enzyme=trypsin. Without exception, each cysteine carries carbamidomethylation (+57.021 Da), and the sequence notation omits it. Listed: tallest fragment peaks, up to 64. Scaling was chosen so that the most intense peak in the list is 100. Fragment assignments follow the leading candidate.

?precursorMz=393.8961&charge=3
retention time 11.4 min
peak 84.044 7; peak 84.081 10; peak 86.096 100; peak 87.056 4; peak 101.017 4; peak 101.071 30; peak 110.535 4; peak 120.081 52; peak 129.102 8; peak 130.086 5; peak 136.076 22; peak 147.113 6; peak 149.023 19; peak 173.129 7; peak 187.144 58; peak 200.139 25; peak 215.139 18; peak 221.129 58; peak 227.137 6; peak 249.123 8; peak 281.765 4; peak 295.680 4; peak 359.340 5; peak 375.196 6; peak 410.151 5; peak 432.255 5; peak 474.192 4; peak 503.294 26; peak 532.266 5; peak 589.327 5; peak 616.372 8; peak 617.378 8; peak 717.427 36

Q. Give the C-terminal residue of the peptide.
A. Lysine (K).

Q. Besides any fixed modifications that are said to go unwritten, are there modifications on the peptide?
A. None.

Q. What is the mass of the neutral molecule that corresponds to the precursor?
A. 1178.666 Da, found by subtracting 1.00728 from the m/z and multiplying the difference by 3.

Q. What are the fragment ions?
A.
- 86.096: immonium L/I
- 221.129: a(2)
- 187.144: int(TL-CO)
- 120.081: immonium F
- 717.427: y(6)
- 503.294: y(4)
- 215.139: int(TL)
- 84.081: immonium K-NH3
- 616.372: y(5)
- 249.123: b(2)
- 129.102: y(1)-H2O
- 84.044: immonium E-H2O
- 147.113: y(1)
- 130.086: y(1)-NH3
- 432.255: y(3)

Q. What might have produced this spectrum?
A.
* TFTLTLAERK (99%)